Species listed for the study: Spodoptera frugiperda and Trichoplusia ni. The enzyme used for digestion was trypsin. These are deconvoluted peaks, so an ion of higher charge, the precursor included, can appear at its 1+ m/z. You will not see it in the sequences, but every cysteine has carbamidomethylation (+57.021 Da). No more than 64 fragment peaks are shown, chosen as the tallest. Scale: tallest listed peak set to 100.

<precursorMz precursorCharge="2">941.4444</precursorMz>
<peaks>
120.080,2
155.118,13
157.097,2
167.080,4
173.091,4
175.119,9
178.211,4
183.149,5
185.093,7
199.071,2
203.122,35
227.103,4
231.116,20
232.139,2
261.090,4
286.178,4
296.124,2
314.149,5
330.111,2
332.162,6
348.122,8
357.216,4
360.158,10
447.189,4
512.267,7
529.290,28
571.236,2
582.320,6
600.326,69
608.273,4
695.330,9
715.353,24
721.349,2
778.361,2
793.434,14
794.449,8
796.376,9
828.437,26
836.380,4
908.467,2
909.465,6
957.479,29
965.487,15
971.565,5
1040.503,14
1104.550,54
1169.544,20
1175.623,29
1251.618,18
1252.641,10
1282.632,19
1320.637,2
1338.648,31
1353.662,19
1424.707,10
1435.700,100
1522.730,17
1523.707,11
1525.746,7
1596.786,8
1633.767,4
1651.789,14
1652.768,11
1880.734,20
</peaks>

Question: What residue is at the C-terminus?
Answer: It is arginine (R).

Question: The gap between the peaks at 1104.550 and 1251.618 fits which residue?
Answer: Observed 147.068, residue mass 147.068, matched to phenylalanine (F).

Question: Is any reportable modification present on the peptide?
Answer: No modifications to list.

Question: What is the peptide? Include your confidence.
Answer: VMESPSFFELDAPAWR [firm]

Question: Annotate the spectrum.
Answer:
m/z 175.119: y1
m/z 529.290: y4
m/z 600.326: y5
m/z 715.353: y6
m/z 828.437: y7
m/z 957.479: y8
m/z 1104.550: y9
m/z 1251.618: y10
m/z 1338.648: y11
m/z 1435.700: y12
m/z 1522.730: y13
m/z 1651.789: y14
m/z 231.116: b2
m/z 360.158: b3
m/z 447.189: b4
m/z 512.267: y4-NH3
m/z 1320.637: y11-H2O
m/z 1633.767: y14-H2O
m/z 203.122: a2
m/z 332.162: a3
m/z 157.097: internal-SP-CO
m/z 167.080: internal-SP-H2O
m/z 185.093: internal-SP
m/z 261.090: internal-ME
m/z 330.111: internal-MES-H2O
m/z 348.122: internal-MES
m/z 608.273: internal-PSFFE
m/z 120.080: F immonium

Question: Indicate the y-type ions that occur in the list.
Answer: y1, y4, y5, y6, y7, y8, y9, y10, y11, y12, y13 and y14.

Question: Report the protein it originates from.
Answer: Pyruvate dehydrogenase E1 component subunit beta (LOC113496524, A0A7E5VTA1, Trichoplusia ni), residues 309 to 324.

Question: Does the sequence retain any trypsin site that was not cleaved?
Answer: It has none.

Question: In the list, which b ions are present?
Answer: b2, b3 and b4.